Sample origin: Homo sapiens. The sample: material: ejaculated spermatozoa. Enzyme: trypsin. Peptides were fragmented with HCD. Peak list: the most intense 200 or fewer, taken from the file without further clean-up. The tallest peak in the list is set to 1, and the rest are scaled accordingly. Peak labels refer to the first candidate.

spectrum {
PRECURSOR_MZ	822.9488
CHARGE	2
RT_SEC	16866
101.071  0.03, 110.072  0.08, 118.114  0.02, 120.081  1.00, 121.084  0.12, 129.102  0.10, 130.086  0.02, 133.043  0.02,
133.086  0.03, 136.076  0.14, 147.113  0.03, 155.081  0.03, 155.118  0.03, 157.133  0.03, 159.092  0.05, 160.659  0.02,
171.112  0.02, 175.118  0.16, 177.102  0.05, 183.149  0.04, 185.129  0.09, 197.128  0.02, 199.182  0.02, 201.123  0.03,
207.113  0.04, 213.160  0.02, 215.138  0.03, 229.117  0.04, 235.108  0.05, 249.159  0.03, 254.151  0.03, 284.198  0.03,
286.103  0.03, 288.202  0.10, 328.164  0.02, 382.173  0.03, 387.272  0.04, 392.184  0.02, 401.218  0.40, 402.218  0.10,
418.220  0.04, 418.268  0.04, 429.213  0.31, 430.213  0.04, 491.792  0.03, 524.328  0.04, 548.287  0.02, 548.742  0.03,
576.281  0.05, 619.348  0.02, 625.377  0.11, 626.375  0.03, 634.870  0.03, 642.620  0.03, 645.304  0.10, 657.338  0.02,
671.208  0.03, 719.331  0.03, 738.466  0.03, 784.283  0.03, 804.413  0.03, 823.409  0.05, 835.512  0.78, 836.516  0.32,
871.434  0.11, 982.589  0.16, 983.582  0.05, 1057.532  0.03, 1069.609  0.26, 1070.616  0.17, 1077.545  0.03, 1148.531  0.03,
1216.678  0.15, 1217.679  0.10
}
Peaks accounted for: immonium Q (101.071), immonium H (110.072), immonium F (120.081), immonium F iso1 (121.084), int. LG (171.112), y1+ (175.118), a2+ (197.128), b2-H2O+ (207.113), int. VL (213.160), int. IT (215.138), int. FS (235.108), a3+ (254.151), y2+ (288.202), int. FFS (382.173), y3+ (387.272), a4+ (401.218), a4+ iso1 (402.218), y7++ (418.268), b4+ (429.213), b4+ iso1 (430.213), y8++ (491.792), y4+ (524.328), a5+ (548.287), b5+ (576.281), y5+ (625.377), y5+ iso1 (626.375), b6-H2O+ (645.304), y6+ (738.466), y7+ (835.512), y7+ iso1 (836.516), y8+ (982.589), y9+ (1069.609), y9+ iso1 (1070.616), y10+ (1216.678), y10+ iso1 (1217.679)
Plausible peptides:
#1 (pyro)-QLGFFSFPITHVLR (0.99)
Chemical formula: C81H117N19O18; Precursor mass error: +0.4 ppm; Bond coverage: 10 of 13; Protein's organism: Homo sapiens; Order not shown by the fragments: Q1-F4